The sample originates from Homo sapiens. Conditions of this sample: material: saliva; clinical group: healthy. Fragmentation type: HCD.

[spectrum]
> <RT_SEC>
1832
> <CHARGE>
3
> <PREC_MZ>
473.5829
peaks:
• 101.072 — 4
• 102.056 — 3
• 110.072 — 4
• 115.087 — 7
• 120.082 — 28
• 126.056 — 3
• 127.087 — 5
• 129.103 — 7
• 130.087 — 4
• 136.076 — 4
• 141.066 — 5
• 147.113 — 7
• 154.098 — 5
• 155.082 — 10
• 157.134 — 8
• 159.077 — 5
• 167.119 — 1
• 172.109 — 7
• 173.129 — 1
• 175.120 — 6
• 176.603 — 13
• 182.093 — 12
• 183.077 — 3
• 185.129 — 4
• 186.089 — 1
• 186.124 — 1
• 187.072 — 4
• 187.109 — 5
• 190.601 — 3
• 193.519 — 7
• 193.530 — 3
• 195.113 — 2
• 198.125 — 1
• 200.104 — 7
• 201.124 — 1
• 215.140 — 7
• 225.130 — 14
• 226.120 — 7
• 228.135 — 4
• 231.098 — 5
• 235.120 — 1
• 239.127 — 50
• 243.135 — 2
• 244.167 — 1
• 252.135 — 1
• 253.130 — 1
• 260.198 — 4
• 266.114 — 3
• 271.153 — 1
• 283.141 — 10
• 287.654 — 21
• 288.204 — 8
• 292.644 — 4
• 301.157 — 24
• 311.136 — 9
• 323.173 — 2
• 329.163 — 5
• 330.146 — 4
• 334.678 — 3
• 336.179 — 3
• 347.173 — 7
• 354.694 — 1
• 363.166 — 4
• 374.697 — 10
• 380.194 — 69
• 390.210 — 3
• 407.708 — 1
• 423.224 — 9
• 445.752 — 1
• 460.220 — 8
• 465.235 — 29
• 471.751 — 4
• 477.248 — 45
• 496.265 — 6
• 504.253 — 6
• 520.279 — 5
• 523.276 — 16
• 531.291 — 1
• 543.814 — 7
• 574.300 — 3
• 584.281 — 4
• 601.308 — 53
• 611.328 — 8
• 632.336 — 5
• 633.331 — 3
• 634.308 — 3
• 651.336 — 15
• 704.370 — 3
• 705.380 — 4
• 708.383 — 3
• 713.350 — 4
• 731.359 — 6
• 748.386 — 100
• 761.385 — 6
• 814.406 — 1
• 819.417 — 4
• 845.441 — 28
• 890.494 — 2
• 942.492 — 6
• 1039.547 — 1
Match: PQGPPPPPQGGRPH, almost certain, 99%
Elemental formula: C63H95N21O17; Theoretical neutral mass: 1417.7215 Da; Backbone bonds with an ion: 10 of 13; Taxon: Homo sapiens; Measured neutral mass: 1417.727 Da; Residues the ladder does not order: P1-Q2, G10-R12
Peak annotations:
* 748.386 = y7
* 380.194 = b4
* 477.248 = b5
* 845.441 = y8
* 523.276 = y5
* 651.336 = y6
* 283.141 = b3
* 374.697 = y7²⁺
* 155.082 = int. GP
* 423.224 = y8²⁺
* 460.220 = b5-NH3
* 226.120 = b2
* 731.359 = y7-NH3
* 942.492 = y9
* 496.265 = int. PQGGR
* 127.087 = int. GP-CO
* 632.336 = b13²⁺
* 520.279 = y10²⁺
* 363.166 = b4-NH3
* 471.751 = y9²⁺
* 101.072 = imm Q
* 110.072 = imm H
* 574.300 = b6
* 634.308 = y6-NH3
* 266.114 = b3-NH3
* 323.173 = int. PPQ
* 195.113 = int. PP
* 1039.547 = y10
* 253.130 = y2
* 198.125 = a2
* 252.135 = int. GPP
* 271.153 = int. GGR
* 167.119 = int. PP-CO
* 235.120 = y2-H2O
* 186.089 = int. QG